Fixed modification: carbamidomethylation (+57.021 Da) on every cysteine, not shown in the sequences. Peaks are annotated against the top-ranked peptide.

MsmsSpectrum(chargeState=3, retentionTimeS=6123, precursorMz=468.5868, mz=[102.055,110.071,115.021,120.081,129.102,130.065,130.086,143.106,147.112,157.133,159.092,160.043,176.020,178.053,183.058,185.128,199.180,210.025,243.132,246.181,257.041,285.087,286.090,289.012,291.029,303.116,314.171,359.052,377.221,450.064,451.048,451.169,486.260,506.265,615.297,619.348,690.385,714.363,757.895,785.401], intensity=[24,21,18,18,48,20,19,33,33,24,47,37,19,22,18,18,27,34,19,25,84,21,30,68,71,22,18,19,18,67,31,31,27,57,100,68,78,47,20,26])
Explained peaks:
147.11 y1
246.18 y2
377.22 y3
506.27 y4
619.35 y5
690.39 y6
486.26 b4
615.30 b5
714.36 b6
785.40 b7
129.10 y1-H2O
130.09 y1-NH3
314.17 ALE internal
102.06 imm. E
Possible identities:
- KLDEEVALEMVK, firm, 99%
Mods: none; Elemental formula: C61H106N14O21S; Precursor error: +0.6 ppm; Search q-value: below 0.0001; Protein: Adenosylhomocysteinase (ahcY, Q9I685); Taxon: Pseudomonas aeruginosa; Residues the ladder does not order: K1-E4

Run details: Organism: Pseudomonas aeruginosa PAO1. Conditions of this sample: strain: PAO1; material: cell lysate; medium: iron-starvation medium. Enzyme: trypsin. The experiment used Q Exactive as its mass spectrometer.